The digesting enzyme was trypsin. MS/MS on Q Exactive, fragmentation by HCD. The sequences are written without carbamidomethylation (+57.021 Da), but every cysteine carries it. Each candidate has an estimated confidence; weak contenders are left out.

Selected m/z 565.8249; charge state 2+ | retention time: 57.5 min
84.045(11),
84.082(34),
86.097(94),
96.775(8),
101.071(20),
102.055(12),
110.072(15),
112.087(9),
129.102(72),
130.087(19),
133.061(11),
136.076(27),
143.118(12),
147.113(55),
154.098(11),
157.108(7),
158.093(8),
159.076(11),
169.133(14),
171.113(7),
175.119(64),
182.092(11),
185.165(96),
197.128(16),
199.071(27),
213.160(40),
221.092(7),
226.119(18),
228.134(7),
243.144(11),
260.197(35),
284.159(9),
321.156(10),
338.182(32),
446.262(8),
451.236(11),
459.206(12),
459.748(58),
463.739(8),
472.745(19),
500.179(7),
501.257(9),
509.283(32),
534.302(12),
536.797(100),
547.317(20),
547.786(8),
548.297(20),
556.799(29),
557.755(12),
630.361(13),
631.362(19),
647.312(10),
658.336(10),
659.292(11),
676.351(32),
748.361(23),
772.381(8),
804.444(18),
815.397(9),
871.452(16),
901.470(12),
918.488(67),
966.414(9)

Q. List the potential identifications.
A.
* LVNKETGEIK	99%

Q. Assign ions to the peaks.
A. 147.113 -> y1; 260.197 -> y2; 446.262 -> y4; 676.351 -> y6; 804.444 -> y7; 918.488 -> y8; 459.748 -> y8²⁺; 509.283 -> y9²⁺; 213.160 -> b2; 871.452 -> b8; 129.102 -> y1-H2O; 130.087 -> y1-NH3; 658.336 -> y6-H2O; 901.470 -> y8-NH3; 451.236 -> y8-NH3²⁺; 284.159 -> b5-NH3²⁺; 185.165 -> a2; 159.076 -> int TG; 243.144 -> int NK; 84.045 -> imm. E-H2O; 84.082 -> imm. K-NH3; 86.097 -> imm. L/I; 102.055 -> imm. E

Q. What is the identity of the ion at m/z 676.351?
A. The peak at m/z 676.351 is y6: the last 6 residues (ETGEIK), charge 1+.